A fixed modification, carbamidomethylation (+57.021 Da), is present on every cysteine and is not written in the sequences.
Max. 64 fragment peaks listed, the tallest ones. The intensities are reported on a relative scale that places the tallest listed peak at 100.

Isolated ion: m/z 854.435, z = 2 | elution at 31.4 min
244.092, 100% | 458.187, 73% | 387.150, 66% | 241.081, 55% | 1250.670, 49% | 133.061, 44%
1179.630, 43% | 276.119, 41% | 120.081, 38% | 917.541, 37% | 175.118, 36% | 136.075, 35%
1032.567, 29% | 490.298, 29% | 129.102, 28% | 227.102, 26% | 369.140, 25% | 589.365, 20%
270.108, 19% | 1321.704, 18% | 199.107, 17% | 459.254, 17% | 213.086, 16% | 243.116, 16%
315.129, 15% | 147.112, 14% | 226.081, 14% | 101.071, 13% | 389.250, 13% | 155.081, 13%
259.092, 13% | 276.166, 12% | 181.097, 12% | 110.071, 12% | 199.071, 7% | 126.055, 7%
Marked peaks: y1 +R at 175.118 | y2 +T at 276.166 | y3 +L at 389.250 | y4 +T at 490.298 | y5 +V at 589.365 | y8 +TNI at 917.541 | y9 +D at 1032.567 | y10 +F at 1179.630 | y11 +A at 1250.670 | y12 +A at 1321.704 | b2 +(+42.01)-TD at 259.092 | b3 +Q at 387.150 | b4 +A at 458.187 | b2-H2O at 241.081 | b3-H2O at 369.140 | internal DQ at 244.092 | internal DQA at 315.129 | Imm-Q at 101.071 | Imm-F at 120.081
Candidate: (+42.01)-TDQAAFDTNIVTLTR, 99%
PTMs: acetylation on the N-terminus
Elemental formula: C73H118N20O27
Calculated mass: 1706.8475 Da
Intensity explained: 67%
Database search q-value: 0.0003
Organism: Equus caballus

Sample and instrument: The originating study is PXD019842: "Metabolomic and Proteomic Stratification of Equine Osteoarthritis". The sample is from Equus caballus. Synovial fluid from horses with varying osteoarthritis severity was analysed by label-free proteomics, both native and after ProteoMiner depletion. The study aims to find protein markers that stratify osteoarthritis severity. The sample: material: synovial fluid; extract: ProteoMiner depleted. enzyme=trypsin. Acquisition instrument: Q Exactive.